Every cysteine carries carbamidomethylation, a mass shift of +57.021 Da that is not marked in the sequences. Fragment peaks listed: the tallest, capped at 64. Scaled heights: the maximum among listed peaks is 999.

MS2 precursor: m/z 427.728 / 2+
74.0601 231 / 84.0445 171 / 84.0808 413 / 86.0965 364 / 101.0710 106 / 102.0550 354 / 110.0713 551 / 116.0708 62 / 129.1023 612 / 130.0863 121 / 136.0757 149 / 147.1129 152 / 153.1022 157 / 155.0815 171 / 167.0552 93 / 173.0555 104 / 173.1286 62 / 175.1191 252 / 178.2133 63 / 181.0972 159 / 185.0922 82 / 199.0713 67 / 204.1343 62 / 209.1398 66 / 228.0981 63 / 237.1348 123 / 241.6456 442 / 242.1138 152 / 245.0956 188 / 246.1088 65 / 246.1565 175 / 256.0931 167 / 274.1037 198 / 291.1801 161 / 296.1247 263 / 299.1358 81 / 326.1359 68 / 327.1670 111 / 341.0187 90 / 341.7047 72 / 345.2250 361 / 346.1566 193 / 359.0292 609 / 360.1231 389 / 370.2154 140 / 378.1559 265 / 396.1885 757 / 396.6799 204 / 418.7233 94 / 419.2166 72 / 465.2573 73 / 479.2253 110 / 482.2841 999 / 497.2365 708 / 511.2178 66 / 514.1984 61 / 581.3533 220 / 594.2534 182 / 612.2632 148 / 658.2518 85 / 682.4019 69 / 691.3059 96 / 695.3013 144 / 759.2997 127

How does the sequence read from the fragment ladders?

The 2+ precursor at m/z 427.728 corresponds to a neutral mass of 853.441 Da.

y series (read from the C-terminus; start 19.018, water plus a proton):
y1 175.1191: +156.1013 = R
y2 246.1565: +71.0374 = A
y3 345.2250: +99.0685 = V
y4 482.2841: +137.0591 = H
y5 581.3533: +99.0692 = V
y6 682.4019: +101.0486 = T
From: last y ion; to: whole peptide (MH+); difference: 172.05 = a gap, perhaps D + G

The b series is read from the N-terminus and starts from a proton (1.007):
b2 173.0555: +172.0482 = a gap, perhaps D + G
b3 274.1037: +101.0482 = T

Result: [172.0482]TVHVAR, incomplete where a mass is shown.

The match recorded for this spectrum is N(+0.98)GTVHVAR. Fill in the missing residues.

- N(+0.98)G: calculated 172.048, observed 172.0482
Calculated mass 853.441 Da; observed 853.441 Da.

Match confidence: confident, 99%
What each peak is: immonium T 74.0601, immonium H 110.0713, b2 173.0555, y1 175.1191, y4^2+ 241.6456, a3 246.1088, y2 246.1565, b3-H2O 256.0931, b3 274.1037, y5^2+ 291.1801, y6^2+ 341.7047, y3 345.2250, y7^2+ 370.2154, p-H2O^2+ 418.7233, p-NH3^2+ 419.2166, y4-NH3 465.2573, y4 482.2841, y5 581.3533, y6 682.4019